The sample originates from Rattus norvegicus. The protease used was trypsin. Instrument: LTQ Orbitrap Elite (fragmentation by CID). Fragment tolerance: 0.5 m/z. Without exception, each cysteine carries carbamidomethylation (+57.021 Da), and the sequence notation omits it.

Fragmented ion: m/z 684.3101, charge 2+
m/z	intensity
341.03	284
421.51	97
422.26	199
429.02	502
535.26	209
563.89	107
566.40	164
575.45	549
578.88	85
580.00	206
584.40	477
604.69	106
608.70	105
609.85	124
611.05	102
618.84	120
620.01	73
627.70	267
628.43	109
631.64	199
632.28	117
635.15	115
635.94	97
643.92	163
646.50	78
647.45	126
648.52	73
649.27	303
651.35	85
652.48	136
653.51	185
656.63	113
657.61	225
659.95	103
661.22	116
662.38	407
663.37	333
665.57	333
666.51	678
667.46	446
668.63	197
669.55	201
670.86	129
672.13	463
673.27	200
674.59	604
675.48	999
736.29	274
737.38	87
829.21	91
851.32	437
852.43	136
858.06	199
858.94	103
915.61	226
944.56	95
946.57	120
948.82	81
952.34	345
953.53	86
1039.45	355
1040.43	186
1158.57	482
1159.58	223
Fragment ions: 422.26 (y3), 535.26 (y4), 584.40 (y10++), 627.70 (y11++), 632.28 (b6), 649.27 (y5), 675.48 (p-H2O++), 736.29 (y6), 737.38 (y6 iso1), 851.32 (y7), 852.43 (y7 iso1), 952.34 (y8), 953.53 (y8 iso1), 1039.45 (y9), 1040.43 (y9 iso1)
What it could be:
1. LSQSTDSNLCDK [near certain, 99%]
Mods: only the fixed ones; Elemental formula: C53H90N16O24S; Theoretical neutral mass: 1366.6035 Da; Mass error: +1.6 ppm; Explained intensity: 31%; Bonds covered: 9 of 11; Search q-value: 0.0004; Measured neutral mass: 1366.606 Da